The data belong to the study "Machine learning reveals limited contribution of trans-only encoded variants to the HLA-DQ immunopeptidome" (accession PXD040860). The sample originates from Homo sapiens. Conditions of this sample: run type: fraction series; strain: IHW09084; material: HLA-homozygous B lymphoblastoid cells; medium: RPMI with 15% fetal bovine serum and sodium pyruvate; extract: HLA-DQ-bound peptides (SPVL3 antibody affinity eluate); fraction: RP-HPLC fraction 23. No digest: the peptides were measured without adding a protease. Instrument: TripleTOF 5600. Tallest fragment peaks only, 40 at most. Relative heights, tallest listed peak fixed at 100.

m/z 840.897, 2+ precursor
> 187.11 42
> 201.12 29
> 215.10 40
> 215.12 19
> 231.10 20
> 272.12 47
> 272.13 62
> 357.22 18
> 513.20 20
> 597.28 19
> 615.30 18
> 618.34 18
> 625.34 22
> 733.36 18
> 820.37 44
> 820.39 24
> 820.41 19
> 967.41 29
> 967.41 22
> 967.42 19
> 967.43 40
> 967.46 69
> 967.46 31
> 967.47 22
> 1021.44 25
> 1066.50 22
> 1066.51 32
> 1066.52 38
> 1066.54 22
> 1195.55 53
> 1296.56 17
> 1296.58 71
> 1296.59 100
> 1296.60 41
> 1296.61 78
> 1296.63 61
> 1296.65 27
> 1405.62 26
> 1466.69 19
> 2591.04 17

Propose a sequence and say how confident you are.
DVGITEVFSDRADLSG (very likely)

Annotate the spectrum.
187.11 a2, 215.10 b2, 272.13 b3, 597.28 b6-18, 615.30 b6, 733.36 y7, 820.39 y8, 967.46 y9, 1066.52 y10, 1195.55 y11, 1296.60 y12, 1466.69 y14

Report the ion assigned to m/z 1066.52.
That's y10 at m/z 1066.52, in other words the last 10 residues (VFSDRADLSG), charge 1+.